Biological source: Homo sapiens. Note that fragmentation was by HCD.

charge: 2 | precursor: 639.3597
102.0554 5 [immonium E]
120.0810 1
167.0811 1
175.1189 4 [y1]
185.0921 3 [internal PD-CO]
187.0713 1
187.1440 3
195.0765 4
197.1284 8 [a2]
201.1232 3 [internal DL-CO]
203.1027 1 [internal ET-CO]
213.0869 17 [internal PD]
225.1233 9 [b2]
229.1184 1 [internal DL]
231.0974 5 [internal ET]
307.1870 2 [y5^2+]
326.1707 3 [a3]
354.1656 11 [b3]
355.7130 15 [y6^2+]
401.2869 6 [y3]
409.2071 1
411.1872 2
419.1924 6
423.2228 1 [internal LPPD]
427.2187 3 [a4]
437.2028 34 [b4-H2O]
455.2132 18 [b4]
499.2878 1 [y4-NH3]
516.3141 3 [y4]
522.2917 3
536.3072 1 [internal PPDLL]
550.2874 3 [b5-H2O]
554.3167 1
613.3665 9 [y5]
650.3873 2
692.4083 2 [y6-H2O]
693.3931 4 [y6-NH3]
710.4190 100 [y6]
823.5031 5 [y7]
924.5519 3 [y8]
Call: [Gln->pyro-Glu]-QLETLPPDLLR (very strong)
PTMs: cyclisation to pyroglutamate on the N-terminus
Formula: C58H96N14O18
Monoisotopic mass: 1276.7027 Da
Organism: Homo sapiens
Order not fixed by the main ion series: Q1-L2